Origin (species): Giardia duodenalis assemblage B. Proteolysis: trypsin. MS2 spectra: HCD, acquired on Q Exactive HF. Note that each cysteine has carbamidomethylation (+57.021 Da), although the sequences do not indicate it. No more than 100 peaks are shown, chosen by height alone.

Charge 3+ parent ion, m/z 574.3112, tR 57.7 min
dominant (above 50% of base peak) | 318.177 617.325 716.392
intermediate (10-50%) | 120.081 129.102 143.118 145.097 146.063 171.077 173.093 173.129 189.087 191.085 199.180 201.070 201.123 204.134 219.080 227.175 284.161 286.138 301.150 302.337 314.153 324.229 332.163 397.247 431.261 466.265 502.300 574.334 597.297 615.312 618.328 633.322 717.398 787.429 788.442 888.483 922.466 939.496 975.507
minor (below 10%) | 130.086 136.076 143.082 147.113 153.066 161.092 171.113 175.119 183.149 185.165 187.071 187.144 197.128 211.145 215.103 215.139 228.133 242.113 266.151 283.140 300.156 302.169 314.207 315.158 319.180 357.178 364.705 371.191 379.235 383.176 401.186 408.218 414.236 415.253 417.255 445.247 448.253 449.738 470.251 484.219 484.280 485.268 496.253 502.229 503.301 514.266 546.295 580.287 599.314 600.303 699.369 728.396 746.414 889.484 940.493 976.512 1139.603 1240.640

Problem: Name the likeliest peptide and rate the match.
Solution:
1. MSIITSLSTAVDALNGK | 99%

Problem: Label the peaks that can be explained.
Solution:
y6 617.325
y7 716.392
y3 318.177
y5 502.300
y8 787.429
b3-18 314.153
b2 219.080
a2 191.085
y4 431.261
y2 204.134
internal ITS-18 284.161
internal SI 201.123
y6 iso1 618.328
b3 332.163
b6-18 615.312
internal SI-28 173.129
y7 iso1 717.398
y9 888.483
y3-17 301.150
y10 975.507
y1-18 129.102
internal AV-28 143.118
internal II-28 199.180
internal AVD 286.138
internal TS-18 171.077
internal TA 173.093
b2-18 201.070
b6 633.322
internal TA-28 145.097
internal II 227.175
internal TS 189.087
internal IT 215.139
y1 147.113
b4 445.247
y6-18 599.314
y6-17 600.303
internal SIIT 415.253
b7-18 728.396
internal VD 215.103
internal AVDA 357.178
y4-17 414.236
internal AV 171.113
internal DA 187.071
internal IT-18 197.128
internal ITS 302.169
y7-17 699.369
internal DAL 300.156
y10 iso1 976.512
y5-17 485.268
internal TS-28 161.092
y9 iso1 889.484
a4 417.255
b3-18 iso1 315.158
internal IT-28 187.144
internal SII 314.207
y3 iso1 319.180
b5 546.295
internal LN 228.133
y1-17 130.086
b7 746.414
y5 iso1 503.301